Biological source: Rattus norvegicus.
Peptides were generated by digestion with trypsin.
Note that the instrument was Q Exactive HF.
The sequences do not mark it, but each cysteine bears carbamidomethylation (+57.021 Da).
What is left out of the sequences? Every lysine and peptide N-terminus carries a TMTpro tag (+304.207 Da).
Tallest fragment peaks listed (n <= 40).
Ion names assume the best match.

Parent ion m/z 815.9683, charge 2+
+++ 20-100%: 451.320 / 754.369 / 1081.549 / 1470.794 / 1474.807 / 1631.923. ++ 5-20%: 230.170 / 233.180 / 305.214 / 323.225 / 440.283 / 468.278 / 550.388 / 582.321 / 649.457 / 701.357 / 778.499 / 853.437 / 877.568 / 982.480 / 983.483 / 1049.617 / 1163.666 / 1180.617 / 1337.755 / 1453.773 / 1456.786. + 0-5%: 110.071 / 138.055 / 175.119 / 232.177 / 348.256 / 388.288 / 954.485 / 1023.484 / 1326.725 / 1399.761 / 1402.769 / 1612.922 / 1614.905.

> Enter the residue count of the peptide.
Its length is 9 residues.

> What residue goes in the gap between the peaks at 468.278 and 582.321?
The separation is 114.043, consistent with asparagine (N) at residue mass 114.043.

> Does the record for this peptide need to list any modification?
No.

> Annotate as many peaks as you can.
b4 754.369, y1 451.320, b7 1081.549, b8 1180.617, y2 550.388, y5 877.568, b1 468.278, b6 982.480, b5 853.437, y3 649.457, y4 778.499, whole tag 305.214, y8 1163.666, b2 582.321, a1 440.283, y7 1049.617, a6 954.485

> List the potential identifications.
#1 YNGDVEVVK (99%)